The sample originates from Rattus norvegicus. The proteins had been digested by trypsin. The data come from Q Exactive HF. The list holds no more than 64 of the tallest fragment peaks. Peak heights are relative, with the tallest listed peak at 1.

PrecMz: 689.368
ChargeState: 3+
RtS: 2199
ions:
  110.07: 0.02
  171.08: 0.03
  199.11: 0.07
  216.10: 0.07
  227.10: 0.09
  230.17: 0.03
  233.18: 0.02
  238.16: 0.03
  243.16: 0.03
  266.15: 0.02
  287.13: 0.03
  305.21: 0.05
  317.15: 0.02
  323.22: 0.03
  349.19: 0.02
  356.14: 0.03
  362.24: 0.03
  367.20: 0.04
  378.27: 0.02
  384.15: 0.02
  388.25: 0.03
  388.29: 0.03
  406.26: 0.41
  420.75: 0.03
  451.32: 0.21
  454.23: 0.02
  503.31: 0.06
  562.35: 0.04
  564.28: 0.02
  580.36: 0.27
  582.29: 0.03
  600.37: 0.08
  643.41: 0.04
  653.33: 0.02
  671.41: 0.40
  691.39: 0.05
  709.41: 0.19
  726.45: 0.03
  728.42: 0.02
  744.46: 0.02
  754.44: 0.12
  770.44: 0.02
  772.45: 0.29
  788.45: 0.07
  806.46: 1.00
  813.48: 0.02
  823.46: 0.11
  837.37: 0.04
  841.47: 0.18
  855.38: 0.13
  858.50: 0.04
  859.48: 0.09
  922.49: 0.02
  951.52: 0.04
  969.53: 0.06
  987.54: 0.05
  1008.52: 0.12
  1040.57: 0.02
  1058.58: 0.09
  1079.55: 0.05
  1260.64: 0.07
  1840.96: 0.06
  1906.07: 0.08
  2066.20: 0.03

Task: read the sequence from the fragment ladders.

The precursor ion at m/z 689.368 carries charge 3+, so its neutral mass is 2065.082 Da.

y ions read from the C-terminal end; the starting point is water plus a proton (19.018):
y1 451.32: +432.30 = K(+304.21)
y2 580.36: +129.04 = E
y3 709.41: +129.05 = E
y4 806.46: +97.05 = P
y6 1008.52: +202.06 = a gap that may be A + M, or D + S (this step gives no order)
y7 1079.55: +71.03 = A
Between the last y ion and the whole peptide (MH+): 986.54 = a gap, left open

b ions read from the N-terminal end; the starting point is a proton (1.007):
b1 406.26: +405.25 = T with the terminal +304.21
b2 503.31: +97.05 = P
b3 600.37: +97.06 = P
b4 671.41: +71.04 = A
b5 772.45: +101.04 = T
b6 859.48: +87.03 = S
b7 987.54: +128.06 = Q
b8 1058.58: +71.04 = A
b10 1260.64: +202.06 = a gap that may be A + M, or D + S (this step gives no order)

That gives [+304.2071]-TPPATSQA(202.06 Da)PEEK[+304.2071]; these steps do not settle the rest.

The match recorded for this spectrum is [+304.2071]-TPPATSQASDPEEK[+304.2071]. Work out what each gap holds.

- SD: calculated 202.059, observed 202.06
Its calculated mass is 2065.082 Da, and the precursor gives 2065.082.

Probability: 99%
Fragment matches:
ion	m/z
internal-PE-CO	199.11
internal-SQ	216.10
internal-PE	227.10
internal-PPA	266.15
internal-SQA	287.13
tag ion	305.21
internal-TSQ	317.15
internal-PEE	356.14
internal-PPAT	367.20
a1	378.27
b1	406.26
y1	451.32
internal-PPATS	454.23
b2	503.31
y2-H2O	562.35
y2	580.36
internal-PPATSQ	582.29
b3	600.37
a4	643.41
b4	671.41
y3-H2O	691.39
y3	709.41
a5	744.46
b5-H2O	754.44
b5	772.45
y4-H2O	788.45
y4	806.46
b6-H2O	841.47
b6	859.48
b7-H2O	969.53
b7	987.54
y6	1008.52
b8-H2O	1040.57
b8	1058.58
y7	1079.55
b10	1260.64